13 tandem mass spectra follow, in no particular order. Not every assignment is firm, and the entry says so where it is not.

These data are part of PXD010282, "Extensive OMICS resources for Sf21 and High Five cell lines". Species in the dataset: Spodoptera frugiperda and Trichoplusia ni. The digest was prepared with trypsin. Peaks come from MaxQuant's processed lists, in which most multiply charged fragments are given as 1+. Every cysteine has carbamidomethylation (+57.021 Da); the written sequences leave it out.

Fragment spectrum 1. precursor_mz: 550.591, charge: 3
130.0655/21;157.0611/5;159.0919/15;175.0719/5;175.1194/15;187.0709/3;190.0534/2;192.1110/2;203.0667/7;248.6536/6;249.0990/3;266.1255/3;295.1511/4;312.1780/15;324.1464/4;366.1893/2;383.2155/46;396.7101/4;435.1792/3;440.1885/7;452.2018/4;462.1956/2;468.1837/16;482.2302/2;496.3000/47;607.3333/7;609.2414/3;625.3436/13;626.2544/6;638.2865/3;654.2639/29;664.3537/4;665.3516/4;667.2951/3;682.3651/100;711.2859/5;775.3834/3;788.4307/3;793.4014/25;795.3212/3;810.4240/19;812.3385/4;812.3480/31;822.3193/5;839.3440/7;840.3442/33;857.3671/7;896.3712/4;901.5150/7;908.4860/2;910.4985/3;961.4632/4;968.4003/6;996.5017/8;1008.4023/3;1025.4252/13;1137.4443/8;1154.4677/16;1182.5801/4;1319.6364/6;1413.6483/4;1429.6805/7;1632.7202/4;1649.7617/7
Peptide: SDQHWWQGEIAHR
Reliability: almost certain
Intensity explained: 82%
Bonds covered: 11 of 12
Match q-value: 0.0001
Observed mass: 1648.751 Da
Fragment assignments: 159.0919 is immonium W, 175.0719 is a2, 175.1194 is y1, 187.0709 is internal-GE, 192.1110 is y3(2+), 203.0667 is b2, 248.6536 is y4(2+), 266.1255 is internal-QH, 295.1511 is y2-NH3, 312.1780 is y2, 324.1464 is internal-HW, 366.1893 is y3-NH3, 383.2155 is y3, 396.7101 is y7-H2O(2+), 440.1885 is a4, 452.2018 is internal-QHW, 468.1837 is b4, 496.3000 is y4, 607.3333 is y5-H2O, 625.3436 is y5, 638.2865 is internal-QHWW, 654.2639 is b5, 664.3537 is y6-H2O, 682.3651 is y6, 793.4014 is y7-NH3, 810.4240 is y7, 812.3480 is a6, 840.3442 is b6, 968.4003 is b7, 996.5017 is y8, 1008.4023 is b8-NH3, 1025.4252 is b8, 1137.4443 is b9-NH3, 1154.4677 is b9, 1182.5801 is y9, 1319.6364 is y10, 1429.6805 is y11-H2O, 1649.7617 is prec

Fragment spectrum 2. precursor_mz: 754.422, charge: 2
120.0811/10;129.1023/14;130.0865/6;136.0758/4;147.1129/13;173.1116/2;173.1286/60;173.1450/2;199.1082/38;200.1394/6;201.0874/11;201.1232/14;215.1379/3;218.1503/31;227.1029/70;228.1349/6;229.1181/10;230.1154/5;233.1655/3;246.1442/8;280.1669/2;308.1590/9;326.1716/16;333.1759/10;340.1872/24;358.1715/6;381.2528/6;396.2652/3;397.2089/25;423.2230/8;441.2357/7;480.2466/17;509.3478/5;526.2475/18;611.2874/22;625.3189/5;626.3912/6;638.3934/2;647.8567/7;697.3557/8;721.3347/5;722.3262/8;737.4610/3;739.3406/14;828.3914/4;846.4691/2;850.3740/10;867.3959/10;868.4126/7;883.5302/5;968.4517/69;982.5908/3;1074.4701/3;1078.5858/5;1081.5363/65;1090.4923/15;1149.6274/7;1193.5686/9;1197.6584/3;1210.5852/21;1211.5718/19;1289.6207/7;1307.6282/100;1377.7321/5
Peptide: (-17.03)-QTLAEVEKPVALNI
Reliability: highly likely
Intensity explained: 14%
Bonds covered: 8 of 13
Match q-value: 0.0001
Observed mass: 1506.829 Da
Fragment assignments: 228.1349 is y2-H2O, 229.1181 is y2-NH3, 246.1442 is y2, 308.1590 is b3-H2O, 326.1716 is b3, 397.2089 is b4, 526.2475 is b5, 625.3189 is b6, 626.3912 is y6, 737.4610 is y7-NH3, 883.5302 is y8, 982.5908 is y9, 1078.5858 is b10, 1149.6274 is b11

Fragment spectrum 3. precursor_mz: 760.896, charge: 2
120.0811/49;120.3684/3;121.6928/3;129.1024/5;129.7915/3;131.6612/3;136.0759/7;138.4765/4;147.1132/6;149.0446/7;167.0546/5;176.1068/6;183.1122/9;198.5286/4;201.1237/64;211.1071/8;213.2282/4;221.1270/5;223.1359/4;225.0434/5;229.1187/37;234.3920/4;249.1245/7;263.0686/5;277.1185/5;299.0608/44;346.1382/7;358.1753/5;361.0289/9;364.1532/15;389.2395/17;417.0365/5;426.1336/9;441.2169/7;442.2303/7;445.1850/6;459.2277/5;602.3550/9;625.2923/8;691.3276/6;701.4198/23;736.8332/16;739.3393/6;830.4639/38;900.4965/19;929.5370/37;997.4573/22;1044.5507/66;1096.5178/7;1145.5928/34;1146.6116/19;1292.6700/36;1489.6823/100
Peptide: EVFTDVEVNVLEK
Reliability: almost certain
Intensity explained: 58%
Bonds covered: 9 of 12
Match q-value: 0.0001
Observed mass: 1519.777 Da
Fragment assignments: 120.0811 is immonium F, 129.1024 is y1-H2O, 147.1132 is y1, 201.1237 is a2, 211.1071 is b2-H2O, 221.1270 is internal-FT-CO, 229.1187 is b2, 249.1245 is internal-FT, 346.1382 is internal-FTD-H2O, 358.1753 is b3-H2O, 364.1532 is internal-FTD, 389.2395 is y3, 442.2303 is internal-VEVN, 459.2277 is b4-H2O, 602.3550 is y5, 691.3276 is b6, 701.4198 is y6, 830.4639 is y7, 929.5370 is y8, 1044.5507 is y9, 1145.5928 is y10, 1292.6700 is y11

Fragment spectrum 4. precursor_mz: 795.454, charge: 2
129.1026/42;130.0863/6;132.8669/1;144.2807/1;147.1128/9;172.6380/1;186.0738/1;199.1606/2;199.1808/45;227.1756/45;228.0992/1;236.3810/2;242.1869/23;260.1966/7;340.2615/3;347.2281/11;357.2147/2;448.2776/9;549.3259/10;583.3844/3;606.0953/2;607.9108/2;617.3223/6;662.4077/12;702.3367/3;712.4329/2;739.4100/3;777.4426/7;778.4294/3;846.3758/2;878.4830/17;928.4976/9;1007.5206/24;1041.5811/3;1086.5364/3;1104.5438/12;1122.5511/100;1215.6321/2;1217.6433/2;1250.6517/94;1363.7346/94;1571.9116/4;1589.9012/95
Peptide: LILKDETDLTTSLK
Reliability: almost certain
Intensity explained: 95%
Bonds covered: 12 of 13
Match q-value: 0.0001
Organism: Trichoplusia ni
Observed mass: 1588.893 Da
Fragment assignments: 129.1026 is y1-H2O, 130.0863 is y1-NH3, 147.1128 is y1, 199.1808 is a2, 227.1756 is b2, 242.1869 is y2-H2O, 260.1966 is y2, 340.2615 is b3, 347.2281 is y3, 357.2147 is internal-LKD, 448.2776 is y4, 549.3259 is y5, 583.3844 is b5, 617.3223 is y11-NH3(2+), 662.4077 is y6, 712.4329 is b6, 777.4426 is y7, 878.4830 is y8, 928.4976 is b8, 1007.5206 is y9, 1041.5811 is b9, 1104.5438 is y10-H2O, 1122.5511 is y10, 1250.6517 is y11, 1363.7346 is y12, 1589.9012 is prec

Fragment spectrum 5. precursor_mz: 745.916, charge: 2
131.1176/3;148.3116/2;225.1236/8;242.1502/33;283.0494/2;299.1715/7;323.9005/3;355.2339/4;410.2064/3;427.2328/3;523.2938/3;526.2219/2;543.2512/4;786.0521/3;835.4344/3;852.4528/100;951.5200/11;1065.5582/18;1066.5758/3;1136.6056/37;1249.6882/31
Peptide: LQIANVPVIHCAR
Reliability: almost certain
Intensity explained: 93%
Bonds covered: 6 of 12
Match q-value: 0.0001
Organism: Trichoplusia ni
Observed mass: 1489.817 Da
Fragment assignments: 225.1236 is b2-NH3, 242.1502 is b2, 299.1715 is internal-IAN, 355.2339 is b3, 427.2328 is internal-QIAN, 523.2938 is b5-NH3, 526.2219 is y4-NH3, 543.2512 is y4, 835.4344 is y7-NH3, 852.4528 is y7, 951.5200 is y8, 1065.5582 is y9, 1136.6056 is y10, 1249.6882 is y11

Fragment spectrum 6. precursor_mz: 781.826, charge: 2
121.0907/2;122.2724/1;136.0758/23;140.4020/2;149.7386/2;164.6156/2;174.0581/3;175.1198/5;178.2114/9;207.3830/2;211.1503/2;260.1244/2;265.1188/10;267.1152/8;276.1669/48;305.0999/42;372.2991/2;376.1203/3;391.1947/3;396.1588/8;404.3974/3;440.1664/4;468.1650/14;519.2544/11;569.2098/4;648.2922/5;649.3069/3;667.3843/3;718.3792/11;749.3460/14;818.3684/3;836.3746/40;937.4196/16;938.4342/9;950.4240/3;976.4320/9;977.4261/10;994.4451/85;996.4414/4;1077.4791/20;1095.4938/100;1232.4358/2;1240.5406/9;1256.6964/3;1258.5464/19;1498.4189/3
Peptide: (+42.01)-MMYTGTSTEQDTR
Reliability: almost certain
Intensity explained: 87%
Bonds covered: 12 of 12
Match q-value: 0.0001
Observed mass: 1561.637 Da
Fragment assignments: 136.0758 is immonium Y, 174.0581 is b1, 175.1198 is y1, 260.1244 is internal-TGT, 265.1188 is internal-YT, 276.1669 is y2, 305.0999 is b2, 391.1947 is y3, 396.1588 is internal-MYT, 440.1664 is a3, 468.1650 is b3, 519.2544 is y4, 569.2098 is b4, 648.2922 is y5, 749.3460 is y6, 818.3684 is y7-H2O, 836.3746 is y7, 937.4196 is y8, 976.4320 is y9-H2O, 977.4261 is y9-NH3, 994.4451 is y9, 1077.4791 is y10-H2O, 1095.4938 is y10, 1240.5406 is y11-H2O, 1258.5464 is y11

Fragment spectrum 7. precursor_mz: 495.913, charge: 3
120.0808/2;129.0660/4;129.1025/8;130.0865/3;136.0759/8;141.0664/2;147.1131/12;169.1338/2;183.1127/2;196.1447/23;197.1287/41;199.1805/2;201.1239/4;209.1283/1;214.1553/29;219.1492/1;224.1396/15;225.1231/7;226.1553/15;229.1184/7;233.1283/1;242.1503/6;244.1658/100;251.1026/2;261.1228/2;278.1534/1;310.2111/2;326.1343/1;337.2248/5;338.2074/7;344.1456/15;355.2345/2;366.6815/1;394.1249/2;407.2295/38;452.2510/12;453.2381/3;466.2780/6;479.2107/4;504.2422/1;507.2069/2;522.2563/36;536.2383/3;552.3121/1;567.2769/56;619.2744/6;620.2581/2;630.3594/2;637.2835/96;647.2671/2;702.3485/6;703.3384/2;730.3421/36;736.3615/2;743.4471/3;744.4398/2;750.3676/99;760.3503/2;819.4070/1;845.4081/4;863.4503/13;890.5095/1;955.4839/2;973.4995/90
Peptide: DLIHAADTIEEMK
Reliability: more likely than not
Other possibilities: DLIHAADITEEMK - less likely
The peaks leave doubt about the order of one residue pair.
Observed mass: 1484.717 Da
Fragment assignments (first sequence): 129.1025 is y1-H2O, 130.0865 is y1-NH3, 147.1131 is y1, 201.1239 is a2, 229.1184 is b2, 278.1534 is y2, 366.6815 is y6-H2O(2+), 504.2422 is y9(2+), 536.2383 is y4, 736.3615 is b7, 750.3676 is y6, 819.4070 is b8-H2O

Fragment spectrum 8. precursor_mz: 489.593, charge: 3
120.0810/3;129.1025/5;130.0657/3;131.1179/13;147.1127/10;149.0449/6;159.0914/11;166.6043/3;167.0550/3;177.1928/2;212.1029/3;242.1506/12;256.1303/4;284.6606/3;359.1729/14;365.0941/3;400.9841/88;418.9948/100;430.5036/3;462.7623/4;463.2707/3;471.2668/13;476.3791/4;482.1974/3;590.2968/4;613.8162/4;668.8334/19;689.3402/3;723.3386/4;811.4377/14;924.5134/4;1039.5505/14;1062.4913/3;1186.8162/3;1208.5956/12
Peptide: LQWDLGHEDLLK
Reliability: highly likely
Intensity explained: 26%
Bonds covered: 5 of 11
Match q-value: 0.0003
Organism: Trichoplusia ni
Observed mass: 1465.757 Da
Fragment assignments: 129.1025 is y1-H2O, 147.1127 is y1, 159.0914 is immonium W, 242.1506 is b2, 462.7623 is y8(2+), 668.8334 is y11-NH3(2+), 811.4377 is y7, 924.5134 is y8, 1039.5505 is y9, 1208.5956 is y10-NH3

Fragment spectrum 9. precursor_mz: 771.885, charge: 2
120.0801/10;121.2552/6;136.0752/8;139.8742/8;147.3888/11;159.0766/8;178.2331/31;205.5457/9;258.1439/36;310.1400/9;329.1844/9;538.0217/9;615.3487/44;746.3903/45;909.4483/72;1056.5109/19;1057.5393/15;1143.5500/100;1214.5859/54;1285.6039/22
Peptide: SGLAASFYMPETIR
Reliability: almost certain
Intensity explained: 81%
Bonds covered: 7 of 13
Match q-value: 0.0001
Organism: Trichoplusia ni
Observed mass: 1541.755 Da
Fragment assignments: 120.0801 is immonium F, 136.0752 is immonium Y, 159.0766 is internal-AS, 258.1439 is b3, 329.1844 is b4, 615.3487 is y5, 746.3903 is y6, 909.4483 is y7, 1056.5109 is y8, 1143.5500 is y9, 1214.5859 is y10, 1285.6039 is y11

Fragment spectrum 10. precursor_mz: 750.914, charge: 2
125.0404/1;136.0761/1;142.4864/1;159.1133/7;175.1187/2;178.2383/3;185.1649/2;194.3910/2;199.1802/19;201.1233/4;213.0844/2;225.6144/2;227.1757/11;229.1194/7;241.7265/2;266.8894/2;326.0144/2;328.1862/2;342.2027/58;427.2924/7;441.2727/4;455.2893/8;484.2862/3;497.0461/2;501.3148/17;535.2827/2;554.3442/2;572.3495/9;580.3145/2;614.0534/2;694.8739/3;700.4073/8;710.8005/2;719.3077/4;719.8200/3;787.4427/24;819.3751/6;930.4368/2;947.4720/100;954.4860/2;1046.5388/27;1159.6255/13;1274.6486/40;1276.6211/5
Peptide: LLDLVCSQAPTRK
Reliability: almost certain
Intensity explained: 85%
Bonds covered: 8 of 12
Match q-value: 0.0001
Organism: Trichoplusia ni
Observed mass: 1499.813 Da
Fragment assignments: 199.1802 is a2, 201.1233 is internal-LD-CO, 227.1757 is b2, 229.1194 is internal-LD, 328.1862 is internal-DLV, 342.2027 is b3, 427.2924 is a4, 441.2727 is internal-LDLV, 455.2893 is b4, 484.2862 is y4-NH3, 501.3148 is y4, 572.3495 is y5, 580.3145 is y10(2+), 700.4073 is y6, 787.4427 is y7, 930.4368 is y8-NH3, 947.4720 is y8, 1046.5388 is y9, 1159.6255 is y10, 1274.6486 is y11

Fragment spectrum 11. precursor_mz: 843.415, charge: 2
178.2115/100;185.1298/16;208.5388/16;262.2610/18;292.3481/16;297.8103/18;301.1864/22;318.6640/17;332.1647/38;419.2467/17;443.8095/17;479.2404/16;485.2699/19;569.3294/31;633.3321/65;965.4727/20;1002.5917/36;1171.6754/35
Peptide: ALM(+15.99)FIEGFGAPELM(+15.99)K
Reliability: highly likely
Intensity explained: 36%
Bonds covered: 5 of 14
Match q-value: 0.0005
Organism: Trichoplusia ni
Observed mass: 1684.815 Da
Fragment assignments: 185.1298 is b2, 332.1647 is b3, 479.2404 is b4, 569.3294 is y5-CH4SO, 633.3321 is y5, 965.4727 is y9

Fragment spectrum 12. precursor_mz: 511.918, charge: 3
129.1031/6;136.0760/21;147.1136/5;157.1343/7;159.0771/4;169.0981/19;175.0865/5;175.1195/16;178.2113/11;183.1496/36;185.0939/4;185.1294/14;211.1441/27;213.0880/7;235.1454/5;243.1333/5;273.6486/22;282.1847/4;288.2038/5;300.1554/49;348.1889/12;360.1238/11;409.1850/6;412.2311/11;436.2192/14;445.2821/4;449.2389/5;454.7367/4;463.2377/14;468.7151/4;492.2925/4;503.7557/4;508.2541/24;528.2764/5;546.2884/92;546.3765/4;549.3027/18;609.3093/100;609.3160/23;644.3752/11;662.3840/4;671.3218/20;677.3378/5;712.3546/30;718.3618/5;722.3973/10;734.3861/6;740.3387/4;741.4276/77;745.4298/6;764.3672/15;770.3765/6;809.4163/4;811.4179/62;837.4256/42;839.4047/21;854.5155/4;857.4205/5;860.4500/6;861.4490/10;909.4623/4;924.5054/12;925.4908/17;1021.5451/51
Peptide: GVHDVYVSMPTGSGK
Reliability: almost certain
Intensity explained: 25%
Bonds covered: 9 of 14
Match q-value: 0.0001
Observed mass: 1532.732 Da
Fragment assignments: 129.1031 is a2, 136.0760 is immonium Y, 147.1136 is y1, 273.6486 is y6(2+), 348.1889 is y4, 409.1850 is b4, 449.2389 is y5, 508.2541 is b5, 528.2764 is y6-H2O, 546.2884 is y6, 671.3218 is b6, 677.3378 is y7, 764.3672 is y8, 770.3765 is b7, 839.4047 is b8-H2O, 857.4205 is b8

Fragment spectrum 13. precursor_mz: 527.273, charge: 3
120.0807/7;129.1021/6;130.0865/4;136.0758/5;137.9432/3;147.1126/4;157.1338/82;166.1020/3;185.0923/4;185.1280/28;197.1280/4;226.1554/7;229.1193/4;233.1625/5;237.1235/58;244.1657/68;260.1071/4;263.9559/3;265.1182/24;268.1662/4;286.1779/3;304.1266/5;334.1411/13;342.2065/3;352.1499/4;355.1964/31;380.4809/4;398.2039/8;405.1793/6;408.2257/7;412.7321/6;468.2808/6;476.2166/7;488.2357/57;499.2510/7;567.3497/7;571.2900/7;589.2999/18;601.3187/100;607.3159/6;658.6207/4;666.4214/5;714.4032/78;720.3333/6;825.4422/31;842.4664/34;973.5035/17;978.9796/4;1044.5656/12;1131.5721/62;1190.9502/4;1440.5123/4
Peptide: AITYSAMQIIDEPK
Reliability: almost certain
Intensity explained: 85%
Bonds covered: 10 of 13
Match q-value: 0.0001
Observed mass: 1578.797 Da
Fragment assignments: 129.1021 is y1-H2O, 130.0865 is y1-NH3, 136.0758 is immonium Y, 147.1126 is y1, 157.1338 is a2, 185.1280 is b2, 226.1554 is y2-H2O, 229.1193 is internal-ID, 237.1235 is internal-TY-CO, 244.1657 is y2, 260.1071 is internal-MQ, 265.1182 is internal-TY, 268.1662 is b3-H2O, 286.1779 is b3, 334.1411 is internal-TYS-H2O, 352.1499 is internal-TYS, 355.1964 is y3-H2O, 412.7321 is y7-H2O(2+), 488.2357 is y4, 589.2999 is b6-H2O, 601.3187 is y5, 714.4032 is y6, 720.3333 is b7-H2O, 825.4422 is y7-NH3, 842.4664 is y7, 973.5035 is y8, 1131.5721 is y10